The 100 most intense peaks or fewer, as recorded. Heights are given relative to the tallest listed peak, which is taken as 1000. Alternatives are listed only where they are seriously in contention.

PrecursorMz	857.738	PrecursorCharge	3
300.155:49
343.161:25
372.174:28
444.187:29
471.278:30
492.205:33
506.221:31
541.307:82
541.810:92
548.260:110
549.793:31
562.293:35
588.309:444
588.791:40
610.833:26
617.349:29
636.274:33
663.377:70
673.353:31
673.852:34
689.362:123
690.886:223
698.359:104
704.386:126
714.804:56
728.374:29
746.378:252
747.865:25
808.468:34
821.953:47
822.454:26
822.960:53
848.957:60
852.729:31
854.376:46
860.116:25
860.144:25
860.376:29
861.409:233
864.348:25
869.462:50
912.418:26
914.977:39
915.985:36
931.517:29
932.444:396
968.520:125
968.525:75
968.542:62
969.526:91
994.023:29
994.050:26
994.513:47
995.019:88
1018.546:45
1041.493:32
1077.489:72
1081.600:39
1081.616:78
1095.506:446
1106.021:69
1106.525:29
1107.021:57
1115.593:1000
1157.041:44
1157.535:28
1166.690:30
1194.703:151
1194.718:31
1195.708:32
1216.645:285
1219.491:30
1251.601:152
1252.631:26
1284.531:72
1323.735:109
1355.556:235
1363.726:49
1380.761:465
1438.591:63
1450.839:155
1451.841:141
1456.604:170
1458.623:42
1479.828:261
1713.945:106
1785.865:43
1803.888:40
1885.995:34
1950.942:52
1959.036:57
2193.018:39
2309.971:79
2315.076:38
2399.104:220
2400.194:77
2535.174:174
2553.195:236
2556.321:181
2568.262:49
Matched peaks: 617.349 is y5, 704.386 is y6, 931.517 is y8, 1018.546 is y9, 1115.593 is y10, 1216.645 is y11, 673.353 is y12 2+, 1803.888 is y16, 1950.942 is y17, 1106.021 is y19 2+, 2399.104 is y21, 492.205 is b5, 1355.556 is b12, 1456.604 is b13, 471.278 is y4-NH3, 549.793 is y10-NH3 2+, 1785.865 is y16-H2O, 2193.018 is y19-H2O, 343.161 is b4-H2O, 1438.591 is b13-H2O, 673.852 is y12 2+ 13C, 1106.525 is y19 2+ 13C, 1107.021 is y19 2+ 13C2
Interpretation: ATSTMEFSHYAETPSNISEEVIK
How sure: confident
Molecular formula: C111H171N27O41S; Theoretical neutral mass: 2570.1846 Da; Explained intensity: 28%; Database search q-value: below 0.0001; From protein: Elongation factor G (fusA, A0A1M5L9A9); Location: 690-712; Observed mass: 2570.192 Da; Residues the ladder does not order: A1-T2, S3-T4, S8-A11, N16-I17, E19-K23

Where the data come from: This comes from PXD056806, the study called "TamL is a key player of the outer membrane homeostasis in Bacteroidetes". Taxonomy: Flavobacterium johnsoniae. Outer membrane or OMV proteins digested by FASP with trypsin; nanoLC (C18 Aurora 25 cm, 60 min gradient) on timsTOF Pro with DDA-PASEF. The sample: medium: CYE medium. Proteolysis: trypsin. The instrument was timsTOF Pro.